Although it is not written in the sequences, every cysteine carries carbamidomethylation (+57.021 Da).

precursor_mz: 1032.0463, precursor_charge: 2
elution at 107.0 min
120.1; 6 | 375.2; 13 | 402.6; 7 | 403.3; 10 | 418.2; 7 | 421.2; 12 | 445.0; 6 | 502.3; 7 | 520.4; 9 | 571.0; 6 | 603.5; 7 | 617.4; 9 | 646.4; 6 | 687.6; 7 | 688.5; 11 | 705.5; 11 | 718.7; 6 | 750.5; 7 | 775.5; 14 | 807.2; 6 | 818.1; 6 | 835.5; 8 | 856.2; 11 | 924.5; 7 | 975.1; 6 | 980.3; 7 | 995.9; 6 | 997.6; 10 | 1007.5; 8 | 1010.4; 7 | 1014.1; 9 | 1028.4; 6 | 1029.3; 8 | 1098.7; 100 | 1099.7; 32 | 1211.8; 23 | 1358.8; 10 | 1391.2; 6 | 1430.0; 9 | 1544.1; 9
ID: SEFGVNAFLPLLGDEVSLR
Certainty: 99%
Modifications: none
Elemental formula: C94H147N23O29
Mass error: +2.2 ppm
Bonds covered: 11 of 18
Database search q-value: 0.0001
Neutral mass: 2062.078 Da
Order not fixed by the main ion series: S1-E2, F3-G4, P10-L12, E15-V16, S17-R19
Interpreted peaks:
120.1	imm F
375.2	y3
403.3	b4-18
421.2	b4
502.3	b5-18
520.4	b5
603.5	y5
617.4	b6-17
687.6	b7-18
688.5	b7-17
705.5	b7
718.7	y6
775.5	y7
835.5	b8-17
924.5	y17^2
1098.7	y10
1099.7	y10+i
1211.8	y11
1358.8	y12
1430.0	y13
1544.1	y14

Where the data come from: Species: Methylorubrum extorquens PA1. Experimental condition: strain: PA1; material: bacterial cells. Proteins were cut into peptides with trypsin. Measured on Orbitrap Fusion (HCD). Fragments were measured at unit resolution, so match them within 0.5 m/z.